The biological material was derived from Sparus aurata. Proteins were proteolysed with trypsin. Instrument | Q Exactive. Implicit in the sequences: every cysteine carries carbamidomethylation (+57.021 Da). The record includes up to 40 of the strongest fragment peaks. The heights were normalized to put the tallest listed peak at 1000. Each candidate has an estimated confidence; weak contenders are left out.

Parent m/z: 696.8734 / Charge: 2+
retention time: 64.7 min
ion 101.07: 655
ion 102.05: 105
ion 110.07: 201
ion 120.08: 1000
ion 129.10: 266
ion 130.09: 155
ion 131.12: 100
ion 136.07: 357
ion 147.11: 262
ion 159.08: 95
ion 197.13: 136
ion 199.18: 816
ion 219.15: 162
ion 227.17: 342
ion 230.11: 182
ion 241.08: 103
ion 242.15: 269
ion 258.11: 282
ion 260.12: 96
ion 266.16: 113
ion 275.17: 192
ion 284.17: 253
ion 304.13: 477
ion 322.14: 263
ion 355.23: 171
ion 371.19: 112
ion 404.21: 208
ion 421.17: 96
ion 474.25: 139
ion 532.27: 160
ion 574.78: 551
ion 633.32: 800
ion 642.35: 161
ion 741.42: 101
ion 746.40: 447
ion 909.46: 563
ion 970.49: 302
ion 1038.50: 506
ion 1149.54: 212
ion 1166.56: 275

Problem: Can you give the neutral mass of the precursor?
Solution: With 1.00728 as the proton mass, (m/z − 1.00728) × 2 = 1391.732 Da.

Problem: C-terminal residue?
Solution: It is lysine (K).

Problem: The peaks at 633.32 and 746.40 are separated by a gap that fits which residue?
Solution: Between the peaks lies a gap of 113.08, matching leucine or isoleucine (L/I), for which the residue mass is 113.08.

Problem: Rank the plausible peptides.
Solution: {"ILQEYITQEGAK": 0.99}

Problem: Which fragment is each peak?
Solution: [(101.07, "immonium Q"), (102.05, "immonium E"), (129.10, "y1-H2O"), (130.09, "y1-NH3"), (136.07, "immonium Y"), (147.11, "y1"), (199.18, "a2"), (227.17, "b2"), (230.11, "int. TQ"), (242.15, "int. LQ"), (258.11, "int. QE"), (275.17, "y3"), (355.23, "b3"), (371.19, "int. LQE"), (404.21, "y4"), (421.17, "int. QEY"), (532.27, "y5"), (574.78, "y10-H2O^2+"), (633.32, "y6"), (746.40, "y7"), (909.46, "y8"), (1038.50, "y9"), (1149.54, "y10-NH3"), (1166.56, "y10")]
Apparently also in the isolation window: SSFVNDVTSAVHK (2+, m/z 695.85): y2 284.17, b3 322.14, y6 642.35, y7 741.42, y9 970.49